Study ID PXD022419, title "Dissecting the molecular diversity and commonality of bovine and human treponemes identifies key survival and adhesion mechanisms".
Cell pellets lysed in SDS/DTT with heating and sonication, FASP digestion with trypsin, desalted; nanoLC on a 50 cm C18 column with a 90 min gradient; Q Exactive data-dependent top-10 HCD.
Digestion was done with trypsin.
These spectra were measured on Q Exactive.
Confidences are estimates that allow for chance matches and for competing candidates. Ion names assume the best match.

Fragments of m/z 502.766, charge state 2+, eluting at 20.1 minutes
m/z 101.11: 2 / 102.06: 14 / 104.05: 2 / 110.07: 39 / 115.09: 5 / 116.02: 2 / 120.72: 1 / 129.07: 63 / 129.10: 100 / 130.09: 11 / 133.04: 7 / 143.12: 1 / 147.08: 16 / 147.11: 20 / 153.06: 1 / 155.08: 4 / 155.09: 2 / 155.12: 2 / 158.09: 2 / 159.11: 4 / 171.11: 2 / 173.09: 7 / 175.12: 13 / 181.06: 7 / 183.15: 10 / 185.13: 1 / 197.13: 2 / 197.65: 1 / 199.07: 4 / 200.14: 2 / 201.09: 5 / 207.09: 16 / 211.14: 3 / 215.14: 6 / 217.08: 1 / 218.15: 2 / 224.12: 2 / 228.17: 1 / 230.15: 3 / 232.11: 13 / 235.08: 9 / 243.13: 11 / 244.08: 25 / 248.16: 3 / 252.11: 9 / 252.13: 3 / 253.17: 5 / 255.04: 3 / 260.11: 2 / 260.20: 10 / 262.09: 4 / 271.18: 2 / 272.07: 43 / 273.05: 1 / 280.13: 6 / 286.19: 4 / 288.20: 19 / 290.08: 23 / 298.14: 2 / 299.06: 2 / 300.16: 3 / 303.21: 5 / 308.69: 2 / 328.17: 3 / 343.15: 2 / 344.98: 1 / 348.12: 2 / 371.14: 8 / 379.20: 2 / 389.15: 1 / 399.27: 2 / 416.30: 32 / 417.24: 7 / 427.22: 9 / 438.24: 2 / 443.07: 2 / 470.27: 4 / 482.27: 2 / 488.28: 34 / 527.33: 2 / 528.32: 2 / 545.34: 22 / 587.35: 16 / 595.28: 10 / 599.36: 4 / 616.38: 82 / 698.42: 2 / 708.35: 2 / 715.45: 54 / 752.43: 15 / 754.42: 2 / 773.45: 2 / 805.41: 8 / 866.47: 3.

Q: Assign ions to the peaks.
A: {"imm. K": 101.11, "a1": 102.06, "y1-H2O": 129.10, "y1-NH3": 130.09, "imm. C(cam)": 133.04, "y1": 147.11, "a2": 262.09, "b2-H2O": 272.07, "y2-NH3": 286.19, "b2": 290.08, "int. VAE": 300.16, "y2": 303.21, "y5++": 308.69, "b3-H2O": 371.14, "b3": 389.15, "y3-NH3": 399.27, "y3": 416.30, "y7++": 438.24, "int. AELR": 470.27, "y4-H2O": 527.33, "y4-NH3": 528.32, "y4": 545.34, "y5-NH3": 599.36, "y5": 616.38, "y6-NH3": 698.42, "y6": 715.45}

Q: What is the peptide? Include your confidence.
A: EC[Carbamidomethyl]VAELRK
Probability: 0.99

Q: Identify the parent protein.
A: Protein translocase subunit SecE (secE, A0A0B7GZL3, Treponema phagedenis), residues 37 to 44 (other genes whose proteins hold it: 1).